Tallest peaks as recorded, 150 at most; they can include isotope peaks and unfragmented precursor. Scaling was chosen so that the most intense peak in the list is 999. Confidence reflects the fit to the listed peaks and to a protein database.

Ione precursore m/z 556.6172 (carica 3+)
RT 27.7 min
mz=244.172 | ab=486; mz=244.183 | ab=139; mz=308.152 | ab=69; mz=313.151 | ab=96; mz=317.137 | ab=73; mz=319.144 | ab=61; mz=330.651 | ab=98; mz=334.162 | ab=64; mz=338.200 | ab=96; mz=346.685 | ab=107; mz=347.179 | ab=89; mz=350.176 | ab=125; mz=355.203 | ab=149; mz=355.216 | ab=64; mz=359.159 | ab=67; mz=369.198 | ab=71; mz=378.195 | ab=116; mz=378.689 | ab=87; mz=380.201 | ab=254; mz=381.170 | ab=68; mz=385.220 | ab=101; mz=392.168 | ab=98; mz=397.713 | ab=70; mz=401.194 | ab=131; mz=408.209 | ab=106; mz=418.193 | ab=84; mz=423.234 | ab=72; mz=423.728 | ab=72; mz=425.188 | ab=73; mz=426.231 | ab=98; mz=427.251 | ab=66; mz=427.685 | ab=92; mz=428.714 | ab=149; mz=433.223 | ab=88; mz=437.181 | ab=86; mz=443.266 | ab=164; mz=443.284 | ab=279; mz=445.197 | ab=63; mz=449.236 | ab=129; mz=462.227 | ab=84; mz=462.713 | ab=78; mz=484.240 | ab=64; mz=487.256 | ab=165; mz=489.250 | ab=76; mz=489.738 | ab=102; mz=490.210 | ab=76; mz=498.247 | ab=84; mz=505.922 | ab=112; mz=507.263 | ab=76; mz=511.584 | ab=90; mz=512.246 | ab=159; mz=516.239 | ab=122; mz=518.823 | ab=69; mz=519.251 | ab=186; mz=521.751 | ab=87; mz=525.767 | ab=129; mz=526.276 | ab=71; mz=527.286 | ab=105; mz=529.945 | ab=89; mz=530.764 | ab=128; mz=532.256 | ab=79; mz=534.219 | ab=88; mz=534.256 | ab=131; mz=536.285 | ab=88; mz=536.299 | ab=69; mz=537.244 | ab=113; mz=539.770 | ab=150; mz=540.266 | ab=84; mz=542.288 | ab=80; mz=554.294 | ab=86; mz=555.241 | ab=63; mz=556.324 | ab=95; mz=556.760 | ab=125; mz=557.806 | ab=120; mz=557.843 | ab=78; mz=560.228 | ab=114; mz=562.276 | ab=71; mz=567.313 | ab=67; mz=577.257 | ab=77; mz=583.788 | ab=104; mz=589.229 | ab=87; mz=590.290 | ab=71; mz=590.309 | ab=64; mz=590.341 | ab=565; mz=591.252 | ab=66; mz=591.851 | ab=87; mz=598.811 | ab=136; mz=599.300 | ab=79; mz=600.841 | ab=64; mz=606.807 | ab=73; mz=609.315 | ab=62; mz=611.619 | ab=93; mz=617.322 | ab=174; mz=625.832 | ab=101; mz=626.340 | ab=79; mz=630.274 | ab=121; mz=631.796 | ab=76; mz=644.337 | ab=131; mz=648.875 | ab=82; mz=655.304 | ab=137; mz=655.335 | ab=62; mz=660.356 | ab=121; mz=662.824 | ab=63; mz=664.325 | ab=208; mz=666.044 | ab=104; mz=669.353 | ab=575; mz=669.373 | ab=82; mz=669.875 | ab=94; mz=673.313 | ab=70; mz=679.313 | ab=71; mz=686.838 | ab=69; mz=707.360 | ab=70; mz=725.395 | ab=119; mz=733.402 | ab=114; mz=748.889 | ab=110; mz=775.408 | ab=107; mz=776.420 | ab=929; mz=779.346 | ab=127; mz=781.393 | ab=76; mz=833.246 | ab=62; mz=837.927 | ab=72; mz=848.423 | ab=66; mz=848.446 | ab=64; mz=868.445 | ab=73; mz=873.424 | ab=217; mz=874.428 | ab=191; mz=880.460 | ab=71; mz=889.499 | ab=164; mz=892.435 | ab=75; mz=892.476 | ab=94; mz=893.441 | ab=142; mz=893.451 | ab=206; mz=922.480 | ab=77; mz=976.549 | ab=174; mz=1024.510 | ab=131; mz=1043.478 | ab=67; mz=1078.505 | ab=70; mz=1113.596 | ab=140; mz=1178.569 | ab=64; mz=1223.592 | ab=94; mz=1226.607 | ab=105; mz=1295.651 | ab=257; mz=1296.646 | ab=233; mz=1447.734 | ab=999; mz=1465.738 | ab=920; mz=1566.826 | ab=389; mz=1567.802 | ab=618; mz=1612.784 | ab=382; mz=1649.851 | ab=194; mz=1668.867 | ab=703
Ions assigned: 244.172: y2, 313.151: b3-H2O, 355.203: y3-NH3, 380.201: y6-NH3^2+, 381.170: b7-H2O^2+, 418.193: b4, 426.231: y4-NH3, 443.266: y4, 530.764: b9-H2O^2+, 537.244: b5-H2O, 539.770: b9^2+, 540.266: b9^2+ isotope, 590.341: y5, 617.322: y10-NH3^2+, 625.832: y10^2+, 669.353: y11^2+, 776.420: y6, 779.346: b7, 889.499: y7, 892.435: b8, 976.549: y8, 1078.505: b9, 1113.596: y9, 1447.734: y12-H2O, 1465.738: y12, 1566.826: y13
Possible sequences:
1) TTQSHHSLWFAQPK - very high, 99%
Elemental formula: C76H110N22O21
Monoisotopic mass: 1666.8216 Da
Error: +4.9 ppm
Bond coverage: 11 of 13
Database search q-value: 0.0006
From protein: Small ribosomal subunit protein uS3c (rps3, P56798)

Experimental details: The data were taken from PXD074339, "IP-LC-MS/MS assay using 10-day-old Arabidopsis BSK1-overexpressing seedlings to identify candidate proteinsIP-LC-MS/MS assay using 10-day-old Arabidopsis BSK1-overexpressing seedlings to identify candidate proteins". The biological source of the sample is Arabidopsis thaliana. The sample: material: seedlings; time: 10 days; extract: anti-GFP immunoprecipitation. For digestion, trypsin was used. Precursors were fragmented using CID; instrument: timsTOF Pro.